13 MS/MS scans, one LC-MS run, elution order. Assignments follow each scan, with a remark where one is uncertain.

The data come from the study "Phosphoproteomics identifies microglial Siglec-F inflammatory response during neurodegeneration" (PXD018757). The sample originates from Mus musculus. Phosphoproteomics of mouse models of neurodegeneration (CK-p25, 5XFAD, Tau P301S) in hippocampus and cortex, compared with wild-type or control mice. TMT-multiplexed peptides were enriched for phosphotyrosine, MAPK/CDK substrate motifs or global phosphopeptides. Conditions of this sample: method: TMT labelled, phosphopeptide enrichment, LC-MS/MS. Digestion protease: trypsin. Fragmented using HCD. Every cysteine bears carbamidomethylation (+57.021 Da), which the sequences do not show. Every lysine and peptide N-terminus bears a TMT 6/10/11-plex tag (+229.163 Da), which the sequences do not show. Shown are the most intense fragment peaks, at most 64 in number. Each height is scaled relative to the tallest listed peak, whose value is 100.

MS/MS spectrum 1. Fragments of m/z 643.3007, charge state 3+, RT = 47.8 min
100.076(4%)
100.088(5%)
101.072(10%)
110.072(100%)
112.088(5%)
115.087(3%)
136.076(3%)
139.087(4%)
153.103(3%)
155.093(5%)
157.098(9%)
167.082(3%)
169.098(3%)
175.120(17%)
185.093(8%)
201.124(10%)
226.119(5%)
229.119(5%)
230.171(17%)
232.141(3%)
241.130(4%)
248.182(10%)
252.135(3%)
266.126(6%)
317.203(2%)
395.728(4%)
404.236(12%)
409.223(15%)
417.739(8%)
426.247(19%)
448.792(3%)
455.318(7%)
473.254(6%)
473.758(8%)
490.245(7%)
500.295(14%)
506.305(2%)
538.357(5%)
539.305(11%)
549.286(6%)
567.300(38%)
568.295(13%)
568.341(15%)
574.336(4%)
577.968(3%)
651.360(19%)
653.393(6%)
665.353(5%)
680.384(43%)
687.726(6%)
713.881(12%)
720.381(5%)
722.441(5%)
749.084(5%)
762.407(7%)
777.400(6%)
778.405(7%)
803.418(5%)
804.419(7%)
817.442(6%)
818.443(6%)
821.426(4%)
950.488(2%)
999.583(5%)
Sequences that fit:
  SSYLHQTS(+79.97)PQPAM(+15.99)R - moderate
  SSYLHQT(+79.97)SPQPAM(+15.99)R - very weak
From protein: Serine/threonine-protein kinase PAK 5 (Pak5, Q8C015)
Species: Mus musculus
Annotation for the leading candidate:
immonium Q	101.07
immonium H	110.07
immonium R-NH3	112.09
immonium Y	136.08
internal-PA	169.10
y(1)	175.12
internal-PQ	226.12
intact tag	230.17
internal-HQ	266.13
b(1)	317.20
b(2)	404.24
b(5)(2+)	409.22
y(4)-CH4SO	426.25
b(6)(2+)	473.25
y(4)	490.25
a(3)	539.31
b(3)-H2O	549.29
b(3)	567.30
y(6)-CH4SO	651.36
b(4)	680.38
b(5)	817.44
b(5) M+1	818.44

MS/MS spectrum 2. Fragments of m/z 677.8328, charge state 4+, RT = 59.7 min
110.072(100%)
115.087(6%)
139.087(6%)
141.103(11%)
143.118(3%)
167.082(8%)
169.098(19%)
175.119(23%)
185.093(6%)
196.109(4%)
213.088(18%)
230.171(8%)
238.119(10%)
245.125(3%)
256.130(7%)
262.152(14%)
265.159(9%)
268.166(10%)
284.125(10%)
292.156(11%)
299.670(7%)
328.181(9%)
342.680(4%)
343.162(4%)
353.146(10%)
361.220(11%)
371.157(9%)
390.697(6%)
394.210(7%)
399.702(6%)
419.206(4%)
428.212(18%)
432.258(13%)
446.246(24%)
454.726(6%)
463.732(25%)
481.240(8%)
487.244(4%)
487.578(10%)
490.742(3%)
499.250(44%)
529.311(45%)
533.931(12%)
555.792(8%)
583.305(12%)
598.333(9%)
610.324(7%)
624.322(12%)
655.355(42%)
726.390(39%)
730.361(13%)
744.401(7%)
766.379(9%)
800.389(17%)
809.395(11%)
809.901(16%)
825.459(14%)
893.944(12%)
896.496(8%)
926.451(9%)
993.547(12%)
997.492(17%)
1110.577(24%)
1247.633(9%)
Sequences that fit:
  SEHTNGAALHPDASPAVAGS(+79.97)PAVSR - very strong
Elemental formula: C108[13C]4H180N34[15N]O41P
Error: +3.8 ppm
From protein: Junctophilin-3 (Jph3, Q9ET77)
Species: Mus musculus
Order not shown by the fragments: S1-E2, P11-D12, A13-S14, P15-S20
Annotation:
immonium H	110.07
internal-PA-CO	141.10
internal-SP-H2O	167.08
internal-PA	169.10
y(1)	175.12
internal-SP	185.09
internal-PD	213.09
intact tag	230.17
internal-ASP-H2O	238.12
y(2)-NH3	245.13
internal-ASP	256.13
y(2)	262.15
y(5)(2+)	265.16
internal-PAV	268.17
internal-PDA	284.13
b(3)(2+)	292.16
y(6)-H3PO4(2+)	299.67
y(7)-H3PO4(2+)	328.18
b(4)(2+)	342.68
y(3)	361.22
internal-PDAS	371.16
b(5)-H2O(2+)	390.70
b(5)(2+)	399.70
b(6)-H2O(2+)	419.21
b(6)(2+)	428.21
y(4)	432.26
b(2)	446.25
b(7)-H2O(2+)	454.73
b(7)(2+)	463.73
b(12)(3+)	487.24
b(8)-NH3(2+)	490.74
b(8)(2+)	499.25
y(5)	529.31
b(9)(2+)	555.79
b(3)	583.31
y(6)-H3PO4	598.33
b(10)(2+)	624.32
y(7)-H3PO4	655.36
y(8)-H3PO4	726.39
b(12)(2+)	730.36
b(14)-H2O(2+)	800.39
b(14)(2+)	809.40
b(14)(2+) M+1	809.90
y(9)-H3PO4	825.46
y(10)-H3PO4	896.50
b(7)	926.45
y(11)-H3PO4	993.55
b(8)	997.49
b(9)	1110.58
b(10)	1247.63

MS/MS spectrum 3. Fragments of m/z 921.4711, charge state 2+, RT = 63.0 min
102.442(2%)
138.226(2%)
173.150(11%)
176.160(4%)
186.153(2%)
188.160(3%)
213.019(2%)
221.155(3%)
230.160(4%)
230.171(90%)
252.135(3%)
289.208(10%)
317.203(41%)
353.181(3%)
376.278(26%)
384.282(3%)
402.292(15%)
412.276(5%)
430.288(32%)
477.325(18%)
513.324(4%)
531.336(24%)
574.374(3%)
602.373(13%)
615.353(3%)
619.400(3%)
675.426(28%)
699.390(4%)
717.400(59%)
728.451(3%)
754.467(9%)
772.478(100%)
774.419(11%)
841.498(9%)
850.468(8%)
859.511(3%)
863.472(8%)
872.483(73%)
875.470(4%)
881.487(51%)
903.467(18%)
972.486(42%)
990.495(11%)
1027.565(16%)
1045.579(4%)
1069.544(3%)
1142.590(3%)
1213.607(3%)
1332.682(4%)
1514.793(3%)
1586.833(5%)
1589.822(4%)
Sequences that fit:
  SITADGES(+79.97)PPTTK - very strong
Elemental formula: C70[13C]8H131N16[15N]2O30P
Error: +2.8 ppm
From protein: Voltage-dependent L-type calcium channel subunit alpha-1C (Cacna1c, Q01815)
Species: Mus musculus
Order not shown by the fragments: P10-T11
Annotation:
intact tag	230.17
a(1)	289.21
b(1)	317.20
y(1)	376.28
a(2)	402.29
b(2)-H2O	412.28
b(2)	430.29
y(2)	477.33
b(3)-H2O	513.32
b(3)	531.34
a(4)	574.37
b(4)	602.37
y(4)	675.43
b(5)-H2O	699.39
b(5)	717.40
y(5)-H2O	754.47
y(5)	772.48
b(6)	774.42
y(6)-H3PO4	841.50
precursor-H3PO4(2+)	872.48
a(7)	875.47
b(7)	903.47
b(8)-H3PO4	972.49
y(8)-H3PO4	1027.57
b(9)-H3PO4	1069.54
y(9)-H3PO4	1142.59

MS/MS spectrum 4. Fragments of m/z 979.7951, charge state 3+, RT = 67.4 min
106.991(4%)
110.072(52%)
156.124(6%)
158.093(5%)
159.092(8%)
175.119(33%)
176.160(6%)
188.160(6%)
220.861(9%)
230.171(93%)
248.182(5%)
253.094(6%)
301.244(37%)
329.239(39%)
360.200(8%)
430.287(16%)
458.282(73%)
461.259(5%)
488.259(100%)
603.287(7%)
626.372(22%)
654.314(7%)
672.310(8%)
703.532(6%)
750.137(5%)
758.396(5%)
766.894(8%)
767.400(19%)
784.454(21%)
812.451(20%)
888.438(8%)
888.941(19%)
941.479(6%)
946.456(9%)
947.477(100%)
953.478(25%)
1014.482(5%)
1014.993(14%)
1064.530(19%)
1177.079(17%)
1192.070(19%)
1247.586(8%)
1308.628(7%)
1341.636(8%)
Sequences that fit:
  VEPAWHDQDETSSVKS(+79.97)DGAGGAR - moderate
  VEPAWHDQDETSS(+79.97)VKSDGAGGAR - very weak
  VEPAWHDQDETS(+79.97)SVKSDGAGGAR - very weak
  VEPAWHDQDET(+79.97)SSVKSDGAGGAR - very weak
From protein: La-related protein 1 (Larp1, Q6ZQ58)
Species: Mus musculus
Annotation for the leading candidate:
immonium H	110.07
y(1)-NH3	158.09
immonium W	159.09
y(1)	175.12
intact tag	230.17
internal-HD	253.09
a(1)	301.24
b(1)	329.24
y(4)	360.20
a(2)	430.29
b(2)	458.28
y(6)	488.26
y(7)	603.29
b(4)	626.37
b(9)(2+)	654.31
y(8)-H3PO4	672.31
y(14)-H3PO4(2+)	766.89
a(5)	784.45
b(5)	812.45
y(16)-H3PO4(2+)	888.44
y(18)-H3PO4(2+)	1014.48
b(7)	1064.53

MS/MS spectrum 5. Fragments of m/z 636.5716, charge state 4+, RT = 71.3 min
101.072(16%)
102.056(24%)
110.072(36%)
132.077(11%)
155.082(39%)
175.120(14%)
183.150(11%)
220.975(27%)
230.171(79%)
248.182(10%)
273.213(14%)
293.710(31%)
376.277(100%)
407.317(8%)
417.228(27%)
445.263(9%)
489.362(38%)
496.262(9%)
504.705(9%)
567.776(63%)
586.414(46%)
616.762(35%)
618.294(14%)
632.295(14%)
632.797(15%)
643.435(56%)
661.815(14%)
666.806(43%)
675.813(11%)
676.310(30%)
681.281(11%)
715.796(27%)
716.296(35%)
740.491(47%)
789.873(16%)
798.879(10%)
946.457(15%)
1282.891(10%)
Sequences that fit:
  YRSQS(+79.97)GEDESLNQPGPIK - moderate
  YRS(+79.97)QSGEDESLNQPGPIK - very weak
From protein: Peroxisomal ATPase PEX1 (Pex1, Q5BL07)
Species: Mus musculus
Annotation for the leading candidate:
immonium Q	101.07
immonium E	102.06
internal-PG	155.08
intact tag	230.17
y(3)(2+)	293.71
y(1)	376.28
b(5)-H3PO4(2+)	417.23
y(2)	489.36
b(8)-H3PO4(2+)	567.78
y(3)	586.41
b(8)(2+)	616.76
b(9)-H3PO4(2+)	632.30
b(9)-H3PO4(2+) M+1	632.80
y(4)	643.44
b(10)-H3PO4(2+)	675.81
b(9)(2+)	681.28
b(10)-H2O(2+)	715.80
b(10)-H2O(2+) M+1	716.30
y(5)	740.49

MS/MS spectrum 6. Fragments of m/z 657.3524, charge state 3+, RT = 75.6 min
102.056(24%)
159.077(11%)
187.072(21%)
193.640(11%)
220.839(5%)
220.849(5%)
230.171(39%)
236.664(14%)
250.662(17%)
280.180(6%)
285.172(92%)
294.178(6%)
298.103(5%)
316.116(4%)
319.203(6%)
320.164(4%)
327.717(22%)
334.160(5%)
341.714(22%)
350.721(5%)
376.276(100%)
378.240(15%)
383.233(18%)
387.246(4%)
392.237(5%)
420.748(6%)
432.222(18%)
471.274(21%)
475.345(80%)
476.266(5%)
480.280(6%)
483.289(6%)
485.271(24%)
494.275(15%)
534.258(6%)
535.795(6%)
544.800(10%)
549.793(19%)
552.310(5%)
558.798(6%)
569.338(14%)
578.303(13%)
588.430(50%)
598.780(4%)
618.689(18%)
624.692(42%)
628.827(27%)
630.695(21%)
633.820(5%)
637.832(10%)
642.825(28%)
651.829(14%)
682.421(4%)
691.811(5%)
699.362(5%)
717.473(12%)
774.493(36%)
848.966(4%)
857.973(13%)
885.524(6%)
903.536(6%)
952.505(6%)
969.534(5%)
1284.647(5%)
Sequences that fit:
  RNS(+79.97)LTGEEGELVK - very strong
Elemental formula: C75[13C]8H143N20[15N]2O30P
Error: +3.4 ppm
From protein: Sphingosine-1-phosphate phosphatase 1 (Sgpp1, Q9JI99)
Species: Mus musculus
Order not shown by the fragments: L4-E7
Annotation:
immonium E	102.06
internal-TG	159.08
internal-GE	187.07
b(1)(2+)	193.64
intact tag	230.17
b(2)(2+)	250.66
b(3)-H3PO4(2+)	285.17
internal-GEE-H2O	298.10
internal-GEE	316.12
b(3)(2+)	334.16
b(4)-H3PO4(2+)	341.71
y(1)	376.28
b(5)-H3PO4(2+)	392.24
b(6)-H3PO4(2+)	420.75
b(5)-H2O(2+)	432.22
y(2)	475.35
b(2)-NH3	483.29
b(7)-H3PO4(2+)	485.27
b(7)(2+)	534.26
b(8)-H3PO4(2+)	549.79
b(3)-H3PO4	569.34
b(9)-H3PO4(2+)	578.30
y(3)	588.43
b(8)(2+)	598.78
precursor-H3PO4(3+)	624.69
b(10)-H3PO4(2+)	642.83
b(4)-H3PO4	682.42
b(10)(2+)	691.81
b(11)-H3PO4(2+)	699.36
y(4)	717.47
y(5)	774.49
y(6)-H2O	885.52
y(6)	903.54
b(7)-H3PO4	969.53
b(10)-H3PO4	1284.65

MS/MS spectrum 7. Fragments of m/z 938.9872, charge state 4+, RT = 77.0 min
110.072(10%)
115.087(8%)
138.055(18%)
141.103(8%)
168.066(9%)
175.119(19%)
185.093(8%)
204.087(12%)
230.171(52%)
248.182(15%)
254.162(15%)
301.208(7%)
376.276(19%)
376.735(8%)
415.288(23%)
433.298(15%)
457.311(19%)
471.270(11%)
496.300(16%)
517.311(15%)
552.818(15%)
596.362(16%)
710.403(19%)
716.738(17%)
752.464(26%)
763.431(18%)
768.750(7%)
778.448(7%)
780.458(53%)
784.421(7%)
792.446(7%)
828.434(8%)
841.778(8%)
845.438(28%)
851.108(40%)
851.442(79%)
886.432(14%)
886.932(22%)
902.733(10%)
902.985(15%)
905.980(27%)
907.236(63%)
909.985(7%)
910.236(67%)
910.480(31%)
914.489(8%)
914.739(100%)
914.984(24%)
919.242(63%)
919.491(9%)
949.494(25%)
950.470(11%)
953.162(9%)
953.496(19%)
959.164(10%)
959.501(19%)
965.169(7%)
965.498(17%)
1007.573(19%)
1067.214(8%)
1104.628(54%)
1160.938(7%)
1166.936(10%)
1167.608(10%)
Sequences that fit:
  ARPPEPRPPSTPAPPVRDSCSS(+79.97)PPSLNYGK - weak
  ARPPEPRPPSTPAPPVRDS(+79.97)CSSPPSLNYGK - very weak
  ARPPEPRPPSTPAPPVRDSCS(+79.97)SPPSLNYGK - very weak
From protein: Protein Shroom2 (Shroom2, A2ALU4)
Species: Mus musculus
Annotation for the leading candidate:
intact tag	230.17
b(1)	301.21
y(1)	376.28
y(2)-H2O	415.29
y(2)	433.30
b(2)	457.31
b(7)(2+)	517.31
y(8)(2+)	552.82
y(3)	596.36
y(4)	710.40
b(18)(3+)	716.74
a(5)	752.46
b(5)-NH3	763.43
b(5)	780.46
b(13)(2+)	792.45
precursor-H3PO4(4+)	914.49
y(7)	1007.57
y(8)	1104.63

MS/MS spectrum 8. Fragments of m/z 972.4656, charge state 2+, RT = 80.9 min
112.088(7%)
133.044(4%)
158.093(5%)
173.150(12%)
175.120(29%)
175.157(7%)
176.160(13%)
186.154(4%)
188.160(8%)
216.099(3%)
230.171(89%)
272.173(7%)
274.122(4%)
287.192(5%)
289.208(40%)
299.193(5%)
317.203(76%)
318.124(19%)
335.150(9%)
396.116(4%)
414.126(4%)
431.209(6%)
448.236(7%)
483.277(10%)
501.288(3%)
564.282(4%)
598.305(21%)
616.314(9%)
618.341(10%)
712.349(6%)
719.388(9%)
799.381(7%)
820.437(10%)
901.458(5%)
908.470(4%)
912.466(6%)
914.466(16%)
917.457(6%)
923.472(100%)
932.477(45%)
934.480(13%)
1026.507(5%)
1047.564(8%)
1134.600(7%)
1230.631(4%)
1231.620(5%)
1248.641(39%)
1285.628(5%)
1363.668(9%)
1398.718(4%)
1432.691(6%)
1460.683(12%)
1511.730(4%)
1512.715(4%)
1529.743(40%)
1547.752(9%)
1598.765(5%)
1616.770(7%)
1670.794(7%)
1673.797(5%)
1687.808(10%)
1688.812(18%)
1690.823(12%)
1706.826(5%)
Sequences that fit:
  SPS(+79.97)DNSLNTTGIICR - strong
  S(+79.97)PSDNSLNTTGIICR - very weak
Elemental formula: C73[13C]4H132N22[15N]O31PS
Error: +7.4 ppm
From protein: Trafficking protein particle complex subunit 10 (Trappc10, Q3TLI0)
Species: Mus musculus
Order not shown by the fragments: P2-S3, G11-I12
Annotation for the leading candidate:
immonium R-NH3	112.09
immonium C(cam)	133.04
y(1)-NH3	158.09
y(1)	175.12
internal-NT	216.10
intact tag	230.17
internal-IC	274.12
a(1)	289.21
b(1)	317.20
y(2)-NH3	318.12
y(2)	335.15
y(3)-NH3	431.21
y(3)	448.24
b(3)-H3PO4	483.28
b(4)-H3PO4	598.31
y(11)-NH3(2+)	616.31
y(5)	618.34
b(5)-H3PO4	712.35
y(6)	719.39
b(6)-H3PO4	799.38
y(7)	820.44
b(7)-H3PO4	912.47
y(8)-NH3	917.46
precursor-H3PO4(2+)	923.47
y(8)	934.48
b(8)-H3PO4	1026.51
y(9)	1047.56
y(10)	1134.60
y(11)-H2O	1230.63
y(11)-NH3	1231.62
y(11)	1248.64
b(11)-H3PO4	1285.63
y(12)	1363.67
b(12)-H3PO4	1398.72
y(13)-H3PO4	1432.69
y(14)-H3PO4	1529.74

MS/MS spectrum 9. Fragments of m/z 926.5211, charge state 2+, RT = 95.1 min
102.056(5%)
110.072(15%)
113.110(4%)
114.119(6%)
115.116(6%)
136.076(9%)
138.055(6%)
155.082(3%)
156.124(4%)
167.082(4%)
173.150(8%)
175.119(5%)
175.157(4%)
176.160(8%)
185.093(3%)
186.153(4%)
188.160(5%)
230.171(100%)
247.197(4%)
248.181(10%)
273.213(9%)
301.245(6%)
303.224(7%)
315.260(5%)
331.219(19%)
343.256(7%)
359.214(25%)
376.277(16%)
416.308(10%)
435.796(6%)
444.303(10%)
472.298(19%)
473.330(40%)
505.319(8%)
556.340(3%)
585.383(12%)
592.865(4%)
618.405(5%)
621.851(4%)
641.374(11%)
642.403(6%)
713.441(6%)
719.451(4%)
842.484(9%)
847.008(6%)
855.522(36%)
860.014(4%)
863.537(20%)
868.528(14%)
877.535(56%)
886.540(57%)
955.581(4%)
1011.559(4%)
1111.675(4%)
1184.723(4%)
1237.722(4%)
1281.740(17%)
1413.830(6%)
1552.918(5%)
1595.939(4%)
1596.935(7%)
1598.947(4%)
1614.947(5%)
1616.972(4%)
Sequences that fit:
  ELLGAELRTS(+79.97)PK - strong
  ELLGAELRT(+79.97)SPK - very weak
Elemental formula: C73[13C]8H141N18[15N]2O26P
Error: +0.2 ppm
From protein: Arf-GAP with GTPase, ANK repeat and PH domain-containing protein 2 (Agap2, Q3UHD9)
Species: Mus musculus
Order not shown by the fragments: L7-R8, T9-S10
Annotation for the leading candidate:
immonium E	102.06
intact tag	230.17
a(1)	331.22
b(1)	359.21
y(1)	376.28
a(2)	444.30
b(2)	472.30
y(2)	473.33
b(8)(2+)	556.34
b(3)	585.38
b(10)-H3PO4(2+)	641.37
b(4)	642.40
b(5)	713.44
b(6)	842.48
precursor-H3PO4(2+)	877.54
b(8)	1111.68
b(10)-H3PO4	1281.74

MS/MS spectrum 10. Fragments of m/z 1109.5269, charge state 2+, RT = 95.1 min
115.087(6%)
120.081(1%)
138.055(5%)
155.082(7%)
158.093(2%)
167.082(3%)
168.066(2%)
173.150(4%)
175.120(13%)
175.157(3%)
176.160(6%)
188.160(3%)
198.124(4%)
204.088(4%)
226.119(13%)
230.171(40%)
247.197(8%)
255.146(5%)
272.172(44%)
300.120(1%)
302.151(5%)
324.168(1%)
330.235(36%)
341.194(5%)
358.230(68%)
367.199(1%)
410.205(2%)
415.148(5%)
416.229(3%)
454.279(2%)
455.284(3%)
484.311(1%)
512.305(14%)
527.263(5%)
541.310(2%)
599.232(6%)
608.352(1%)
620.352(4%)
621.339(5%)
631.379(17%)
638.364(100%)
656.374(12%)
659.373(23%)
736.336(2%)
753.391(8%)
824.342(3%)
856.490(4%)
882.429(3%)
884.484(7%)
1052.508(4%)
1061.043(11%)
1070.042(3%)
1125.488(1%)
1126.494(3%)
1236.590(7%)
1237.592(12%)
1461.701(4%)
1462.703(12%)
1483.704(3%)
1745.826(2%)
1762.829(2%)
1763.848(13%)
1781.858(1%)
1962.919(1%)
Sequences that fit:
  QPGFPQPSPSDDPSLS(+79.97)PR - very strong
Elemental formula: C91[13C]4H146N24[15N]O34P
Error: +3.9 ppm
From protein: Protein phosphatase 1 regulatory subunit 14A (Ppp1r14a, Q91VC7)
Species: Mus musculus
Order not shown by the fragments: P5-Q6, P7-D12, P13-S16
Annotation:
immonium F	120.08
internal-PG	155.08
y(1)-NH3	158.09
y(1)	175.12
internal-PQ-CO	198.12
internal-PQ	226.12
intact tag	230.17
y(2)-NH3	255.15
y(2)	272.17
internal-PSD	300.12
internal-PGF	302.15
a(1)	330.24
y(3)-H3PO4	341.19
b(1)	358.23
internal-PQPS	410.21
internal-PSDD	415.15
y(4)-H3PO4	454.28
b(2)	455.28
a(3)	484.31
b(3)	512.31
internal-PGFPQ	527.26
y(5)-H3PO4	541.31
internal-PSPSDD	599.23
a(4)	631.38
y(6)-H3PO4	638.36
b(4)	659.37
y(6)	736.34
y(7)-H3PO4	753.39
a(6)	856.49
b(6)	884.48
y(10)-H3PO4	1052.51
y(12)-H3PO4	1236.59
y(14)-H3PO4	1461.70

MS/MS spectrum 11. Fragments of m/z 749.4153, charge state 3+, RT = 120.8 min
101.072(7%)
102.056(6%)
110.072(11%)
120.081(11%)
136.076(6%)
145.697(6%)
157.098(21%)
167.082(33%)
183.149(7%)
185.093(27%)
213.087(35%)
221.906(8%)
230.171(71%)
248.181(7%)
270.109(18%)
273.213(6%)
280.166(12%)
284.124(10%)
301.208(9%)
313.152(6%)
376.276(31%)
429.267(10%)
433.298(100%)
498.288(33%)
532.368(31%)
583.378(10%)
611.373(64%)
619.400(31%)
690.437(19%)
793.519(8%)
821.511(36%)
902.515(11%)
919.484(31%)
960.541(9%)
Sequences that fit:
  AQS(+79.97)LPLPSLAGPDASVGK - very strong
Elemental formula: C91[13C]8H167N22[15N]2O32P
Error: +5.1 ppm
From protein: Spectrin beta chain (Sptb, Q3UGX2)
Species: Mus musculus
Order not shown by the fragments: S3-L6, P7-G11, P12-D13
Annotation:
immonium Q	101.07
internal-VG	157.10
internal-PS-H2O	167.08
internal-PS	185.09
internal-PD	213.09
intact tag	230.17
internal-GPD	270.11
a(1)	273.21
internal-PDA	284.12
b(1)	301.21
y(1)	376.28
b(2)	429.27
y(2)	433.30
b(3)-H3PO4	498.29
y(3)	532.37
b(4)-H3PO4	611.37
y(4)	619.40
y(5)	690.44
b(6)-H3PO4	821.51
y(7)	902.52
b(6)	919.48

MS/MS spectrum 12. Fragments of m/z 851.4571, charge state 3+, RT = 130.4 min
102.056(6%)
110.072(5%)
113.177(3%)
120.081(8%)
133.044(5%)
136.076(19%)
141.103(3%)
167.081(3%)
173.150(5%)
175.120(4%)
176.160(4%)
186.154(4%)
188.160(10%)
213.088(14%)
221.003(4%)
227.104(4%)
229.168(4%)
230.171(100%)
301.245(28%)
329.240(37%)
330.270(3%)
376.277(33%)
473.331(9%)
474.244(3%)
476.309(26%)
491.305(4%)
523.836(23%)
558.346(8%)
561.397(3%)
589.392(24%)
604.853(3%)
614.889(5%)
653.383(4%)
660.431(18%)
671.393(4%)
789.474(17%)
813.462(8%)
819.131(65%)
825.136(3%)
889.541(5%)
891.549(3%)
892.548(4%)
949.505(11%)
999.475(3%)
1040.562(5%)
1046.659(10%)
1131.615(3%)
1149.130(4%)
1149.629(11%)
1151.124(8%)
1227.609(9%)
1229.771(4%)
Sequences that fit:
  VFLAECYNLS(+79.97)PTKDK - very strong
Elemental formula: C104[13C]12H186N22[15N]3O34PS
Error: +5.0 ppm
From protein: NT-3 growth factor receptor (Ntrk3, Q6VNS1)
Species: Mus musculus
Order not shown by the fragments: Y7-S10, P11-K13
Annotation:
immonium E	102.06
immonium F	120.08
immonium C(cam)	133.04
immonium Y	136.08
intact tag	230.17
a(1)	301.25
b(1)	329.24
y(1)	376.28
b(2)	476.31
y(2)	491.31
y(5)(2+)	523.84
y(6)-H3PO4(2+)	558.35
a(3)	561.40
b(3)	589.39
y(7)-H3PO4(2+)	614.89
b(4)	660.43
internal-PTKD	671.39
b(5)	789.47
b(6)	949.51
y(5)	1046.66

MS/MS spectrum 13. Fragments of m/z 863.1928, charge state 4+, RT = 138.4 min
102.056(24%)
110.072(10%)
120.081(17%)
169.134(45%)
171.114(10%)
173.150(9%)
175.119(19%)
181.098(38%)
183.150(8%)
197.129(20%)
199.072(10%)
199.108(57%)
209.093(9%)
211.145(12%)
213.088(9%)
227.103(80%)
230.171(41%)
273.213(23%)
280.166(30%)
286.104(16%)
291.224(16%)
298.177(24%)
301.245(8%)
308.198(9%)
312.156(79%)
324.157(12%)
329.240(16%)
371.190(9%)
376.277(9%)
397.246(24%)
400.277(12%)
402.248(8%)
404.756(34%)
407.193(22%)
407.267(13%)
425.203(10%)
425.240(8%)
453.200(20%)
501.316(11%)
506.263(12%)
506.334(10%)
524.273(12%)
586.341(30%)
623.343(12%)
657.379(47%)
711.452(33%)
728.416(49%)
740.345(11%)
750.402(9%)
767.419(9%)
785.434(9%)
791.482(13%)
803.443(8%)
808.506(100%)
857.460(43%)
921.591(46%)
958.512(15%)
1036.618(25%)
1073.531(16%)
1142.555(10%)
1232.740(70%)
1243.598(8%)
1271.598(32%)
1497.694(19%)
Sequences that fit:
  VAGEAAETDS(+79.97)EPEPEPTVVPVDLPPLVVQR - strong
  VAGEAAETDSEPEPEPT(+79.97)VVPVDLPPLVVQR - very weak
Elemental formula: C146[13C]4H243N35[15N]O54P
Error: +5.9 ppm
From protein: Biogenesis of lysosome-related organelles complex 1 subunit 3 (Bloc1s3, Q5U5M8)
Species: Mus musculus
Order not shown by the fragments: G3-E4, S10-V19, P20-V21, P25-L26, V28-Q29
Annotation for the leading candidate:
immonium E	102.06
internal-VP-CO	169.13
internal-PT-CO	171.11
y(1)	175.12
internal-PT-H2O	181.10
internal-LP-CO	183.15
internal-VP	197.13
internal-PT	199.11
internal-EP-H2O	209.09
internal-LP	211.15
internal-EP	227.10
intact tag	230.17
internal-PTV-H2O	280.17
internal-PTV	298.18
a(1)	301.25
internal-LPP	308.20
internal-PVD	312.16
internal-PEP	324.16
b(1)	329.24
internal-PTVV	397.25
b(2)	400.28
y(3)	402.25
y(7)(2+)	404.76
internal-PPLV	407.27
internal-PEPT	425.20
internal-PVDL	425.24
internal-EPEP	453.20
y(4)	501.32
internal-PPLVV	506.33
internal-PEPTV	524.27
b(4)	586.34
internal-PEPTVV	623.34
b(5)	657.38
y(6)	711.45
b(6)	728.42
y(7)-NH3	791.48
y(7)	808.51
b(7)	857.46
y(8)	921.59
b(8)	958.51
y(9)	1036.62
b(9)	1073.53
b(10)-H3PO4	1142.56
y(11)	1232.74
b(11)-H3PO4	1271.60
b(13)-H3PO4	1497.69